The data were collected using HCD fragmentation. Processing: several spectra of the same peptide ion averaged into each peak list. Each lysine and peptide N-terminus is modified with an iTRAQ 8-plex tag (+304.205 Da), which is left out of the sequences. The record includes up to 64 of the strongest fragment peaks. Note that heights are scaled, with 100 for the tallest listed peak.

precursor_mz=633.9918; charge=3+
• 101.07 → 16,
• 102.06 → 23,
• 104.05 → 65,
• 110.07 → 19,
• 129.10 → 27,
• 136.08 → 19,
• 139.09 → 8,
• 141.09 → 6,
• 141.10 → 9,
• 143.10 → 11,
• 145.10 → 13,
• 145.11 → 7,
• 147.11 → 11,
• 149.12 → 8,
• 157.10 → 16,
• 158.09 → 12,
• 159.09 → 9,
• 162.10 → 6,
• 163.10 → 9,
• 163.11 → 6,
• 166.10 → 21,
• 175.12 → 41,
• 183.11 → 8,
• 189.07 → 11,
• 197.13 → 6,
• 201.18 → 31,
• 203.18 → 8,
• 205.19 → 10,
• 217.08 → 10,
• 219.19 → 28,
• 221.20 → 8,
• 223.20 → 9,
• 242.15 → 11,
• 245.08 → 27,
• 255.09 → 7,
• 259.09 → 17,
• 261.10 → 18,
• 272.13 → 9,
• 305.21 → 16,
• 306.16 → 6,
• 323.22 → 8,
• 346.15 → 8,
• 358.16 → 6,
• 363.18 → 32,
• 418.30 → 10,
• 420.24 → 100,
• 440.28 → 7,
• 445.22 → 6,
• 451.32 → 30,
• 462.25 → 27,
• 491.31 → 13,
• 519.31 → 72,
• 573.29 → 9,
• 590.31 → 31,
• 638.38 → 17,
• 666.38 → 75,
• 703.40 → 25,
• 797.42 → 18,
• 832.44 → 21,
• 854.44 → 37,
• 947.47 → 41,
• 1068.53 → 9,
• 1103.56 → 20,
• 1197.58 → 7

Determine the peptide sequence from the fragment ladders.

The precursor is at m/z 633.9918, its charge is 3+, and its neutral mass is 1898.954 Da.

y series, C-terminal residue first, counted from water plus a proton (19.018):
y1 175.12: +156.10 = R
y2 306.16: +131.04 = M
y3 363.18: +57.02 = G
y4 462.25: +99.07 = V
y5 590.31: +128.06 = Q
y6 703.40: +113.09 = L/I
y7 832.44: +129.04 = E
y8 947.47: +115.03 = D
y ion 1103.56: +156.09 = a gap that could be R, or G + V
The gap from the last y ion to the whole peptide (MH+) is 796.40, which corresponds to a stretch that the mass alone does not identify

b ions in order from the N-terminus, measured from a proton (1.007):
b1 420.24: +419.23 = D with the terminal +304.21
b2 519.31: +99.07 = V
b3 666.38: +147.07 = F
b4 797.42: +131.04 = M
b5 854.44: +57.02 = G
b7 1068.53: +214.09 = a gap that could be D + V
b8 1197.58: +129.05 = E

From b 854.44, y 947.47 and the neutral mass: 99.06 = V

The peptide in the match is DVFMGVDELQVGMR, at 1898.954 Da by calculation. Caveat: nothing in these steps tells L from I.

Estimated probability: 99%
Peak labels: 101.07 is imm Q | 102.06 is imm E | 104.05 is imm M | 129.10 is internal GV-CO | 157.10 is internal GV | 158.09 is y1-NH3 | 175.12 is y1 | 189.07 is internal MG | 217.08 is internal DE-CO | 242.15 is internal LQ | 245.08 is internal DE | 272.13 is internal GVD | 305.21 is whole tag | 306.16 is y2 | 346.15 is y3-NH3 | 358.16 is internal DEL | 363.18 is y3 | 420.24 is b1 | 445.22 is y4-NH3 | 462.25 is y4 | 491.31 is a2 | 519.31 is b2 | 573.29 is y5-NH3 | 590.31 is y5 | 638.38 is a3 | 666.38 is b3 | 703.40 is y6 | 797.42 is b4 | 832.44 is y7 | 854.44 is b5 | 947.47 is y8 | 1068.53 is b7 | 1103.56 is y10 | 1197.58 is b8